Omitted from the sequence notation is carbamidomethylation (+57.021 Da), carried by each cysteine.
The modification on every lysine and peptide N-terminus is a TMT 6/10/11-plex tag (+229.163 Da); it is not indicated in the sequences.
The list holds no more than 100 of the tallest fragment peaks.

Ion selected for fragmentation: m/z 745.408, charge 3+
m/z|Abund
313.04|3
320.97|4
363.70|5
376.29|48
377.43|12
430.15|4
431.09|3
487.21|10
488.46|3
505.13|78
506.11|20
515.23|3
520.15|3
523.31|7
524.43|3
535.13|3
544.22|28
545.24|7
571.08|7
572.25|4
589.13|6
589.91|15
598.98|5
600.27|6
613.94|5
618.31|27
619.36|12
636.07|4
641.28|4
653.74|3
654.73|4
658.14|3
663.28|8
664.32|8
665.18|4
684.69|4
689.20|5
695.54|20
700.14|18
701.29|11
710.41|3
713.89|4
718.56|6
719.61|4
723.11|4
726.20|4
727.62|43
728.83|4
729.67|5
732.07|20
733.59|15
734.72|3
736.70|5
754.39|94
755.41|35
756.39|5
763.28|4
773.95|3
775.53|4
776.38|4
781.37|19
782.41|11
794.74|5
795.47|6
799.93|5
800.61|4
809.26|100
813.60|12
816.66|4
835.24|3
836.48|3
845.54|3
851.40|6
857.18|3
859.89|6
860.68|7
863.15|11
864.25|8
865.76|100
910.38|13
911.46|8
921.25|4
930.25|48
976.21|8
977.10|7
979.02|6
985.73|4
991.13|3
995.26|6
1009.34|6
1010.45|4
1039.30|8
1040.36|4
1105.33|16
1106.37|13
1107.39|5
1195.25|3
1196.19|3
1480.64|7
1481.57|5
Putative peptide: SINPLPGTWEEYLEK, probability 99%
Modified residues: only the fixed ones; Chemical formula: C98[13C]8H162N20[15N]2O30; Monoisotopic mass: 2233.2036 Da; Share of listed intensity explained: 61%; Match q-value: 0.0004; Observed mass: 2233.202 Da; Termini: one end was not made by the enzyme
Marked peaks:
376.29  y1
377.43  y1 iso1
430.15  b2
487.21  y2-18
505.13  y2 or b8^2
544.22  b3
545.24  b3 iso1
600.27  y3-18
618.31  y3
619.36  y3 iso1
641.28  b4
664.32  y8^2
727.62  b11^2
754.39  b5
755.41  b5 iso1
781.37  y4
782.41  y4 iso1
809.26  b12^2
851.40  b6
865.76  b13^2
910.38  y5
911.46  y5 iso1
930.25  b14^2
1480.64  y10
1481.57  y10 iso1

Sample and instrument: This one is from Mus musculus. Conditions of this sample: material: jejunal tissue. Peptides were produced with trypsin as the protease. Recorded with CID fragmentation (instrument: Orbitrap Fusion Lumos). Low-resolution MS/MS; allow 0.5 m/z on fragment masses.